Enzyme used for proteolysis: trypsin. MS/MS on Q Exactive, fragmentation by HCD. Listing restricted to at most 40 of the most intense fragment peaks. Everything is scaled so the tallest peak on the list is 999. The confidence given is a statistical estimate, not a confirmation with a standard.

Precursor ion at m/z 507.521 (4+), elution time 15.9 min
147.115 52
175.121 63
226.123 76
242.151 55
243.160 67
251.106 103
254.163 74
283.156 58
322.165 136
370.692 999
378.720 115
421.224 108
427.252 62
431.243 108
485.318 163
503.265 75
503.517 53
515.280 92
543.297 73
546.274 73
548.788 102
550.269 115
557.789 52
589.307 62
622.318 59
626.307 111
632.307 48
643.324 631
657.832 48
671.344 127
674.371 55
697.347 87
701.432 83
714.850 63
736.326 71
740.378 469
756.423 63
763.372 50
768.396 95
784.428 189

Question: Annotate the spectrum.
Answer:
- y1, 147.115
- y4++, 243.160
- b3, 421.224
- y11+++, 431.243
- y4, 485.318
- precursor-NH3++++, 503.265
- precursor-NH3++++ iso1, 503.517
- b9-H2O++, 548.788
- b4, 550.269
- b9++, 557.789
- b10++, 622.318
- b11++, 657.832
- b12++, 714.850
- b6, 736.326
- b13-NH3++, 763.372
- y7, 784.428

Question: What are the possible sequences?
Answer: RTYEEGLKHEANNPQLK (firm)

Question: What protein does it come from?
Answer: Stress-induced-phosphoprotein 1 (STIP1, P31948), residues 93 to 109.

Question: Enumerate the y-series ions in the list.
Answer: y1, y4, y7 and y11.

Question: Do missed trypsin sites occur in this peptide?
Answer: 2 (after R1 and K8).

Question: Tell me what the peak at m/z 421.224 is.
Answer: The peak at m/z 421.224 is the ion b3, which here means the first 3 residues (RTY), charge 1+.